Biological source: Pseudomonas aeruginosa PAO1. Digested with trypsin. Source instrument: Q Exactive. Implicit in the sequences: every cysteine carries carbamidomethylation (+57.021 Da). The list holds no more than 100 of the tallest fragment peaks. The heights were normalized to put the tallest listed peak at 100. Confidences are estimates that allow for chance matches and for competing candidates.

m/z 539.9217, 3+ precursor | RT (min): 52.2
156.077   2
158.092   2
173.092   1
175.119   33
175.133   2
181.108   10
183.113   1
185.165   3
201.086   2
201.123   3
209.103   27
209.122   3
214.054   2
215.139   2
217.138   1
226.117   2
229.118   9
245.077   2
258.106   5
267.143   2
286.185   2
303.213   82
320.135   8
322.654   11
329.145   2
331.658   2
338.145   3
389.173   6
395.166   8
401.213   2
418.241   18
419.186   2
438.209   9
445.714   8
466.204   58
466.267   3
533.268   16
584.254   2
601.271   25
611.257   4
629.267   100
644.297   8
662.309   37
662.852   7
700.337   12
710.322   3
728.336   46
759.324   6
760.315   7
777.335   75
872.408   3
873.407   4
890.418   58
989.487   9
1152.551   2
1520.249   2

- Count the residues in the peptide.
  It contains 14 residues.

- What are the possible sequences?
  HAEGAYVLDEDDKR
Chance of being right: 99%

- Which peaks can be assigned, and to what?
  629.267,b6
303.213,y2
777.335,y6
466.204,b5
890.418,y7
728.336,b7
662.309,y5
175.119,y1
209.103,b2
601.271,a6
418.241,y3
533.268,y4
700.337,a7
322.654,y5-18(2+)
181.108,a2
438.209,a5
989.487,y8
229.118,int. LD
320.135,b3-18
395.166,b4
445.714,y7(2+)
644.297,y5-18
760.315,y6-17
759.324,y6-18
389.173,y6(2+)
258.106,int. AEG
611.257,b6-18
710.322,b7-18
338.145,b3
872.408,y7-18
201.123,int. LD-28
201.086,int. AE
245.077,int. DE
1152.551,y9
329.145,int. AEGA
331.658,y5(2+)
401.213,y3-17
286.185,y2-17
158.092,y1-17
173.092,int. AE-28

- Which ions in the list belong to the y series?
  y1, y2, y3, y4, y5, y6, y7, y8 and y9.

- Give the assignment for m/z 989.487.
  The peak at m/z 989.487 is the ion y8, which here means the last 8 residues (VLDEDDKR), charge 1+.